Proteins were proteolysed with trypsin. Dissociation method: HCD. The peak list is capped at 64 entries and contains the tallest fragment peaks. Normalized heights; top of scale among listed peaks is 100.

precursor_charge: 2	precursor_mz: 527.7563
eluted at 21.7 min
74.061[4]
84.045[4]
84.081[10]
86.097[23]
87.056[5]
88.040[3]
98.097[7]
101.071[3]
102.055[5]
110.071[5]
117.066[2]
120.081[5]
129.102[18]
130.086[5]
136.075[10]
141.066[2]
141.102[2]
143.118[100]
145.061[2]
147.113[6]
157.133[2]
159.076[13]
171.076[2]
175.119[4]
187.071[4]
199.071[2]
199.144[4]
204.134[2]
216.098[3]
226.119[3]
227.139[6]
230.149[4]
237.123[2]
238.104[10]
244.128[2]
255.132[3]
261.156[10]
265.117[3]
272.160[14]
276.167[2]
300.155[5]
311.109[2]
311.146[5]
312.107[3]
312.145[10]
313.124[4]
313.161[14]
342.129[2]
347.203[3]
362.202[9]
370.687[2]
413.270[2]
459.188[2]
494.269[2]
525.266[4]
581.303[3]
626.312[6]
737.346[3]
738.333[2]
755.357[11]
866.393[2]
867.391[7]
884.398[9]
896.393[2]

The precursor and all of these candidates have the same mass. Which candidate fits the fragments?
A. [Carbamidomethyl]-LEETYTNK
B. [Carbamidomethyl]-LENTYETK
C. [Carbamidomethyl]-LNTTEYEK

A.

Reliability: strong
What each peak is: 143.118 [a1]; 86.097 [immonium L/I]; 129.102 [y1-H2O]; 272.160 [a2]; 755.357 [y6]; 261.156 [y2]; 136.075 [immonium Y]; 84.081 [immonium K-NH3]; 884.398 [y7]; 362.202 [y3]; 147.113 [y1]; 626.312 [y5]; 300.155 [b2]; 102.055 [immonium E]; 87.056 [immonium N]; 130.086 [y1-NH3]; 525.266 [y4]; 74.061 [immonium T]; 84.045 [immonium E-H2O]; 737.346 [y6-H2O]; 216.098 [internal TN]; 265.117 [internal TY]; 866.393 [y7-H2O]; 244.128 [y2-NH3]; 738.333 [y6-NH3]; 237.123 [internal TY-CO]